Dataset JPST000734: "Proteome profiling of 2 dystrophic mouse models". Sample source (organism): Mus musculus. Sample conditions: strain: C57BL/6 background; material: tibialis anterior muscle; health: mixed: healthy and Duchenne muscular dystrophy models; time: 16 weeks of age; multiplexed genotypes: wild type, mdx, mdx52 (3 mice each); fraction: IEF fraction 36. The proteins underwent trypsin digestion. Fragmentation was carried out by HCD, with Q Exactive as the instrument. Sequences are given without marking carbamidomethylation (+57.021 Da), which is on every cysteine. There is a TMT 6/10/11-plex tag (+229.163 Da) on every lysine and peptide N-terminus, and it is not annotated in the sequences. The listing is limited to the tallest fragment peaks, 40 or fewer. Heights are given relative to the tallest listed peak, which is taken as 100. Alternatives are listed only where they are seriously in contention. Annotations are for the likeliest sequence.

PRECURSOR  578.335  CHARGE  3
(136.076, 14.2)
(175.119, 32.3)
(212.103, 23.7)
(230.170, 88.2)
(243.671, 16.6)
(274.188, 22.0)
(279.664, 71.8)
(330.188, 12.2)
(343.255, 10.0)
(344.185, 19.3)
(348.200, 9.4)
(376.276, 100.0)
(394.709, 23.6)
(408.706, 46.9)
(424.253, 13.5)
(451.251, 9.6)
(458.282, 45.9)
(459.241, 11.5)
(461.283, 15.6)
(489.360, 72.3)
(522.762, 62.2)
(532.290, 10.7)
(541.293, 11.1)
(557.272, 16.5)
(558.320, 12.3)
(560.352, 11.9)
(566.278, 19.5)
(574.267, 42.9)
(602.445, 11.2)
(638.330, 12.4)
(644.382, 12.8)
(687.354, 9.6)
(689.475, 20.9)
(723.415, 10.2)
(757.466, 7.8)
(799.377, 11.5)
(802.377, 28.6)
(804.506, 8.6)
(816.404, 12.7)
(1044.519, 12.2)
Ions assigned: 376.276: y1, 489.360: y2, 602.445: y3, 689.475: y4, 804.506: y5, 558.320: b3, 279.664: b3++, 344.185: b4++, 816.404: b5, 408.706: b5++, 1044.519: b7, 522.762: b7++, 566.278: b8++, 541.293: b3-NH3, 799.377: b5-NH3, 557.272: b8-H2O++, 230.170: tag ion
Suggested sequence: RGDEELDSLIK
ID confidence: very high, 99%
PTMs: only the fixed ones | Molecular formula: C69[13C]8H131N17[15N]2O25 | Theoretical neutral mass: 1731.9773 Da | Intensity explained: 59% | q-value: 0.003 | Measured neutral mass: 1731.983 Da | Cleavage: one end was not made by the enzyme